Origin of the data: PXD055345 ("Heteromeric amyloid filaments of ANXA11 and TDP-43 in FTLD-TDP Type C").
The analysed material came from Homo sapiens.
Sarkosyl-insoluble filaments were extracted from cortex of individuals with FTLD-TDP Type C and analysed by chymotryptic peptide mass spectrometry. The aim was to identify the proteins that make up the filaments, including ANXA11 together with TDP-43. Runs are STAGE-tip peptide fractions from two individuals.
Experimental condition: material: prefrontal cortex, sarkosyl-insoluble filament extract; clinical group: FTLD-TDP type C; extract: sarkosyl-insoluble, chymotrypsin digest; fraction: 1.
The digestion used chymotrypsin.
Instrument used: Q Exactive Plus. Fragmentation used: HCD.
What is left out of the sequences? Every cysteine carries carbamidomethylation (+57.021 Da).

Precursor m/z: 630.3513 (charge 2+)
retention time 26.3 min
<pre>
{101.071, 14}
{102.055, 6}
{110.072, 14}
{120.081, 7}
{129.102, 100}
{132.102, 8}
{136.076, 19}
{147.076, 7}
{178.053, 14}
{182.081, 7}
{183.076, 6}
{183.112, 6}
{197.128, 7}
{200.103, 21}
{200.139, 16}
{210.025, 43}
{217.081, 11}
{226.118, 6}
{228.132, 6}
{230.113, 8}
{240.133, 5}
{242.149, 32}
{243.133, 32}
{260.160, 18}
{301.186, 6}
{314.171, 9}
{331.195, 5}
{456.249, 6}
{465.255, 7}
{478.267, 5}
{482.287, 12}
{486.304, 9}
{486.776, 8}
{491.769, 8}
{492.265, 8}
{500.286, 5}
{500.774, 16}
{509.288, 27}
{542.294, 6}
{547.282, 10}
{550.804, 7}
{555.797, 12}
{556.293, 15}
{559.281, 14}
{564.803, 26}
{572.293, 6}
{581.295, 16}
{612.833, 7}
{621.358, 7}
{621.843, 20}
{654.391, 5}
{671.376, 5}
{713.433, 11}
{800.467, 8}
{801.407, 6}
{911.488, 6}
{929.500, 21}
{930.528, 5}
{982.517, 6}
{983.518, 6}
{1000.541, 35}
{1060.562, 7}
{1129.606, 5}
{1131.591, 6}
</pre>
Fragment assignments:
* 132.102 = y1 +L
* 260.160 = y2 +Q
* 331.195 = y3 +A
* 1060.562 = y10
* 1131.591 = y11 +A
* 200.139 = b2 +KA
* 301.186 = b3 +T
* 486.304 = b5 +GK
* 713.433 = b7 +NL
* 800.467 = b8 +S
* 929.500 = b9 +E
* 465.255 = b9(2+)
* 1000.541 = b10 +A
* 500.774 = b10(2+)
* 564.803 = b11(2+) +Q
* 242.149 = y2-H2O
* 243.133 = y2-NH3
* 314.171 = y3-NH3
* 183.112 = b2-NH3
* 911.488 = b9-H2O
* 456.249 = b9-H2O(2+)
* 983.518 = b10-NH3
* 491.769 = b10-H2O(2+)
* 492.265 = b10-NH3(2+)
* 555.797 = b11-H2O(2+)
* 556.293 = b11-NH3(2+)
* 621.843 = precursor-NH3(2+)
* 200.103 = internal AQ
* 217.081 = internal SE
* 228.132 = internal NL
* 230.113 = internal ATG
* 101.071 = imm(Q)
* 102.055 = imm(E)
Candidate: KATGKNLSEAQL
Probability correct: 99%
Mods: none | Calculated mass: 1258.6881 Da | Precursor mass error: -0.1 ppm | Intensity explained: 52% | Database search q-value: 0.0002 | Organism: Homo sapiens | Stretches of unproven order: G4-K5, N6-L7